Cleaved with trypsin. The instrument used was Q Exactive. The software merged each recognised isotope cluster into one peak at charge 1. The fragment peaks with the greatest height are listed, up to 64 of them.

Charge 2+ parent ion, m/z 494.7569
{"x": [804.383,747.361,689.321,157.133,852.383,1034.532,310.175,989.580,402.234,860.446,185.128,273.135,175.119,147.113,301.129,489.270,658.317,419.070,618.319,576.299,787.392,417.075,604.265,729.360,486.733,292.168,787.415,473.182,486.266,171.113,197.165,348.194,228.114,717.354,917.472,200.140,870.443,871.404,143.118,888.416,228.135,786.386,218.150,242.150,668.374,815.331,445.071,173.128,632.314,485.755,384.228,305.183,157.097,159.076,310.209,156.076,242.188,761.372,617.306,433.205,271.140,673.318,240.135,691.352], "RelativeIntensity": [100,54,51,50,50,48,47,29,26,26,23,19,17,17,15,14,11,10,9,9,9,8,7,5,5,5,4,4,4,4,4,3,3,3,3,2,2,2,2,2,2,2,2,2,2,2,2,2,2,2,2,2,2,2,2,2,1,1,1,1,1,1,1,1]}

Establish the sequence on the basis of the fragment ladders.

The neutral mass of the precursor (m/z 494.7569, 2+) is 987.499 Da.

y ions read from the C-terminal end; the starting point is water plus a proton (19.018):
y1 147.113: +128.095 = K
y2 218.150: +71.037 = A
y3 305.183: +87.033 = S
y4 402.234: +97.051 = P
y5 489.270: +87.036 = S
y6 576.299: +87.029 = S
y8 747.361: +171.062 = a gap that may be G + N (this step gives no order)
y9 804.383: +57.022 = G
y10 917.472: +113.089 = L/I
Intact peptide (MH+) less the final y ion: 71.03 = A

The b-ion series, read from the N-terminus, with a start of 1.007 (one proton):
b2 185.128: +184.121 = a gap that may be A + L/I (this step gives no order)
b3 242.150: +57.022 = G

Combined: ALG<171.062>SSPSAK. These steps give only the mass of each gap. Leu and Ile weigh the same, so both are written L.

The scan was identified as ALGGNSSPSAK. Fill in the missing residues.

- GN: calculated 171.064, observed 171.062
Calculated mass 987.499 Da; observed 987.499 Da.

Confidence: firm, 99%
Assignments:
143.12 → internal LG-28
147.11 → y1
157.13 → a2
159.08 → internal SA
171.11 → internal LG
185.13 → b2
200.14 → y2-18
218.15 → y2
228.14 → internal LGG
242.15 → b3
305.18 → y3
384.23 → y4-18
402.23 → y4
485.76 → precursor-18^2
489.27 → y5
576.30 → y6
673.32 → y7-17
729.36 → y8-18
747.36 → y8
804.38 → y9
917.47 → y10